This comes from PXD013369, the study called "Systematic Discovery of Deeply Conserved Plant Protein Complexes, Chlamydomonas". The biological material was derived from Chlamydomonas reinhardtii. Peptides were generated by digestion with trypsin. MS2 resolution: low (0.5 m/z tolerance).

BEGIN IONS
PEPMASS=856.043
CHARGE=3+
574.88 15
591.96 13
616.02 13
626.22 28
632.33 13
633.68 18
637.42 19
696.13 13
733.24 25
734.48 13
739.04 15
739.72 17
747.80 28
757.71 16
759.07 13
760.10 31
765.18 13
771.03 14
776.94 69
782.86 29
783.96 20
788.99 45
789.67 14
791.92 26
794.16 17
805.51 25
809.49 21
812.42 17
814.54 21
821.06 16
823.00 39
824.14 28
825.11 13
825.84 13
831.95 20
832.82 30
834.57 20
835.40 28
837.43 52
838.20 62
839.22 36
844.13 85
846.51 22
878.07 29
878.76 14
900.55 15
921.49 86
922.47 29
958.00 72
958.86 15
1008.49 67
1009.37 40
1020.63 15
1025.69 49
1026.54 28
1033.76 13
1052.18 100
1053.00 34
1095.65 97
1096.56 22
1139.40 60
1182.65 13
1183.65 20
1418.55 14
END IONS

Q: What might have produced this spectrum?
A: DSSSSSTC[Carbamidomethyl]NM[Oxidation]DTEKVSTTPTVSTK - 99%

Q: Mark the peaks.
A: 632.33 [y6], 733.24 [y7 +T], 834.57 [y8 +T], 921.49 [y9 +S], 1020.63 [y10 +V], 574.88 [y11²⁺ +K], 747.80 [y14²⁺ +DTE], 821.06 [y15²⁺ +M[Oxidation]], 878.07 [y16²⁺ +N], 958.00 [y17²⁺ +C[Carbamidomethyl]], 1008.49 [y18²⁺ +T], 1052.18 [y19²⁺ +S], 1095.65 [y20²⁺ +S], 1139.40 [y21²⁺ +S], 760.10 [y21³⁺], 1182.65 [y22²⁺ +S], 788.99 [y22³⁺], 1418.55 [b13], 814.54 [b15-H2O²⁺], 922.47 [y9 iso1]

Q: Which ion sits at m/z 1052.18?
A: The peak at m/z 1052.18 belongs to y19²⁺, i.e. the last 19 residues (STCNMDTEKVSTTPTVSTK), charge 2+.

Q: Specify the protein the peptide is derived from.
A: Uncharacterized protein (CHLRE_07g321400v5, A0A2K3DJ22), residues 604 to 627.